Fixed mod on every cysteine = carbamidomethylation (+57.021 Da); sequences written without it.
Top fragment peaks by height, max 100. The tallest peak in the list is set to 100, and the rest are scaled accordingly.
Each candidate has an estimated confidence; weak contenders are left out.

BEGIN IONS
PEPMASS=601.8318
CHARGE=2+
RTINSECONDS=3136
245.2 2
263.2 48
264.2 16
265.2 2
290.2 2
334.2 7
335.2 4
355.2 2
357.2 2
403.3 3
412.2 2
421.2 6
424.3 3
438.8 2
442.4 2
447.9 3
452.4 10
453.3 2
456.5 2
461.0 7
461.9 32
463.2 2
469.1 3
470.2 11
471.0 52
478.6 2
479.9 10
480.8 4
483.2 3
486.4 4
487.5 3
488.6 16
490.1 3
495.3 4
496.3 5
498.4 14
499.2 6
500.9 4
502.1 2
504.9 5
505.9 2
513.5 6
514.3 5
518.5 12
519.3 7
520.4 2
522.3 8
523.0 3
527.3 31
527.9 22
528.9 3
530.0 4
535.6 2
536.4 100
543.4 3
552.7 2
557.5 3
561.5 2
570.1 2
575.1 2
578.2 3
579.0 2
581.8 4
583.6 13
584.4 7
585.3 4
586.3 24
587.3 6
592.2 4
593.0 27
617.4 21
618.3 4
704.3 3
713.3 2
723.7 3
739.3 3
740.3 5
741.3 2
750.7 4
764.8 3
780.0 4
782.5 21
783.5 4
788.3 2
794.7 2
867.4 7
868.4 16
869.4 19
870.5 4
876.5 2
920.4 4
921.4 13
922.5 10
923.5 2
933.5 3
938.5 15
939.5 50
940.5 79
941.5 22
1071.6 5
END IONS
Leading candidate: LRQTSPVSAML
Confidence: 99%
Calculated mass: 1201.6489 Da
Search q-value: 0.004
Taxon: Homo sapiens
Residues the ladder does not order: L1-R2, Q3-T4, P6-V7, M10-L11
Explained peaks: 536.4 b10^2+ or y10-H2O^2+, 940.5 b9, 471.0 b9^2+, 263.2 y2, 593.0 prec-H2O^2+, 586.3 b5, 941.5 b9 isotope, 782.5 b7, 617.4 y6, 869.4 b8, 334.2 y3, 421.2 y4, 587.3 b5 isotope, 618.3 y6 isotope, 783.5 b7 isotope, 870.5 b8 isotope, 933.5 y9, 704.3 y7

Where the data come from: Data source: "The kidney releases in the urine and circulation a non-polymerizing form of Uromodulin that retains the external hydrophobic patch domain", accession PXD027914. Sample: Homo sapiens. Protein digestion was performed with chymotrypsin. Tandem mass spectra were obtained by CID. Fragment masses are of low resolution, good to about 0.5 m/z.